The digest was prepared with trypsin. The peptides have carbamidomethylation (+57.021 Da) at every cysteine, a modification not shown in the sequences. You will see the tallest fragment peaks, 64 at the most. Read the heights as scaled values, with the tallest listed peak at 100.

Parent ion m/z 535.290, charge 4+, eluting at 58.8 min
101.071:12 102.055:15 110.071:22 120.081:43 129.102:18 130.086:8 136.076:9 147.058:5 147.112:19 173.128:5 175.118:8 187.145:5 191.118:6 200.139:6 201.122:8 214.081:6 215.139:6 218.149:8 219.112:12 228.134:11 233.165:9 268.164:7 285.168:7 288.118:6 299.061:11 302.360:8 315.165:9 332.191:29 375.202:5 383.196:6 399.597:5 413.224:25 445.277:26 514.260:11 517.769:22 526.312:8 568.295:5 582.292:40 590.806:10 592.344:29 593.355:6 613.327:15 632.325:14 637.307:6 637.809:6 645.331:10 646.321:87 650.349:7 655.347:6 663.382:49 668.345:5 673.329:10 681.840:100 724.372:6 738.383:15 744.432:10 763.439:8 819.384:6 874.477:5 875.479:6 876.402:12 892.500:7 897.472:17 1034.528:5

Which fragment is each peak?
- 147.112: y1 +K
- 218.149: y2 +A
- 332.191: y3 +N
- 445.277: y4 +L
- 592.344: y5 +F
- 663.382: y6 +A
- 285.168: b2 +RQ
- 413.224: b3 +Q
- 526.312: b4 +L
- 655.347: b5 +E
- 897.472: b7 +LE
- 1034.528: b8 +H
- 517.769: b8^2+
- 582.292: b9^2+ +E
- 646.321: b10^2+ +Q
- 681.840: b11^2+ +A
- 738.383: b12^2+ +L
- 129.102: y1-H2O
- 130.086: y1-NH3
- 200.139: y2-H2O
- 201.122: y2-NH3
- 315.165: y3-NH3
- 637.809: b10-NH3^2+
- 673.329: b11-NH3^2+
- 191.118: int AF-CO
- 219.112: int AF
- 228.134: int LN
- 375.202: int FLN
- 101.071: Q immonium
- 102.055: E immonium
- 110.071: H immonium
- 120.081: F immonium
- 593.355: y5 M+1

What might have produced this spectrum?
RQQLELEHEQALAFLNAK
Certainty: very strong
Likely co-fragmented peptide: KQQEVVQIDQFLK (3+, m/z 534.97): b4 514.260, b5 613.327, y5 650.349, y6 763.439